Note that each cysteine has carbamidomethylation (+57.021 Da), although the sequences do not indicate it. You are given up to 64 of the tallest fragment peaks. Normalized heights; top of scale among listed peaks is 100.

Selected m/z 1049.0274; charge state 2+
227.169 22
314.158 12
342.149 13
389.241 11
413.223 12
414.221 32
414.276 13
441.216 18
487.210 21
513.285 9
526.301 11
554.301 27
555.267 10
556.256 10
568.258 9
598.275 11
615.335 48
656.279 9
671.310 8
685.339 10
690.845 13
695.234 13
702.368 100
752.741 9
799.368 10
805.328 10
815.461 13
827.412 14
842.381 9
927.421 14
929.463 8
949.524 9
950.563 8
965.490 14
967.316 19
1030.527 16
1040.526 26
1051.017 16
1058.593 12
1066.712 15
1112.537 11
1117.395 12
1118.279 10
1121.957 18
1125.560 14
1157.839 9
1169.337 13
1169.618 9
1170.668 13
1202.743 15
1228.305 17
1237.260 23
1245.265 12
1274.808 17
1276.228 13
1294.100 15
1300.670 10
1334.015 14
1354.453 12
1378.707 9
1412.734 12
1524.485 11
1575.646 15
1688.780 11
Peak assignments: 389.241 (y3); 615.335 (y5); 702.368 (y6); 815.461 (y7); 342.149 (b3); 441.216 (b4); 554.301 (b5); 927.421 (b8); 685.339 (y6-NH3); 314.158 (a3); 413.223 (a4); 1040.526 (p-NH3^2+)
Plausible peptides: {"[-17.0265]-QMVVLEDELQNISPEELK": "90%"}
PTMs: cyclisation to pyroglutamate on the N-terminus
Matched intensity: 31%
Backbone bonds with an ion: 8 of 17
From protein: Glia maturation factor gamma (Gmfg, Q9ERL7)
Position in protein: 41-58
Species: Mus musculus
Measured neutral mass: 2096.040 Da

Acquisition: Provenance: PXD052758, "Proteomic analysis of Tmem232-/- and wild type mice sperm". Species of origin: Mus musculus. Experimental condition: material: sperm from caudal epididymis; time: 8 weeks old; multiplexed genotypes: Tmem232 knockout and wild type. Digested with trypsin. The instrument used was timsTOF Pro. Where isotope peaks gave a fragment's charge, it was converted to its singly charged m/z.